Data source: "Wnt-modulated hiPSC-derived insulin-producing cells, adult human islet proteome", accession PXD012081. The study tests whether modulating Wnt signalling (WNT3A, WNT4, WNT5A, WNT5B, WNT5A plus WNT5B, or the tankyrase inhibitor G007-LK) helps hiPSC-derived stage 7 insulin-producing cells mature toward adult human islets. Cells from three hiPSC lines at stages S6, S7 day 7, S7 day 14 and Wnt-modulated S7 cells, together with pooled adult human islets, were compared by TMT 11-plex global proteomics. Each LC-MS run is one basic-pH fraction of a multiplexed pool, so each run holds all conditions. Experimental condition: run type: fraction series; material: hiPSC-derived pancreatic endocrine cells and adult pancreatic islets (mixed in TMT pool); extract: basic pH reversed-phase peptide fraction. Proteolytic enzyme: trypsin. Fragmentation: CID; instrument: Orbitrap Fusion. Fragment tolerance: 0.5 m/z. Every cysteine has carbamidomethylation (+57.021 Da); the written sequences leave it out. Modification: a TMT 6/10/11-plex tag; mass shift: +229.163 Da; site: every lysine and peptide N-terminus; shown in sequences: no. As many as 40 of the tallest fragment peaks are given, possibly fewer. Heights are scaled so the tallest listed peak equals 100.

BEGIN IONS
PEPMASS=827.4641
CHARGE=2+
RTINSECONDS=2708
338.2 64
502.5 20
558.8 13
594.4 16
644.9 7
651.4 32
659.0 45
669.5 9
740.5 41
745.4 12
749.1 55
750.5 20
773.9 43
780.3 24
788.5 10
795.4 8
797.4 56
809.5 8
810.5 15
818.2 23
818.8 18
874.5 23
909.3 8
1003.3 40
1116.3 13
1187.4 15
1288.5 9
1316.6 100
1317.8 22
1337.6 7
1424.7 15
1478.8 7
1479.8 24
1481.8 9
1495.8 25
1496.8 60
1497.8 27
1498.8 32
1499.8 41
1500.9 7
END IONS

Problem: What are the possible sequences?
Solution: SAKEEIAEYR, probability 99%

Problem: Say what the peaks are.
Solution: y2+ = 338.2; b5++ = 502.5; b6++ = 558.8; b7++ = 594.4; y5+ = 651.4; b8++ = 659.0; y9++ = 669.5; b9++ = 740.5; b3+ = 745.4; y6+ = 780.3; prec-H2O++ = 818.2; b4+ = 874.5; y7+ = 909.3; b5+ = 1003.3; b8+ = 1316.6; b8+ 13C = 1317.8; y9+ = 1337.6; b9+ = 1479.8

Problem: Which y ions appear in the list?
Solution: y2, y5, y6, y7 and y9.

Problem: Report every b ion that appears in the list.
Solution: b3, b4, b5, b6, b7, b8 and b9.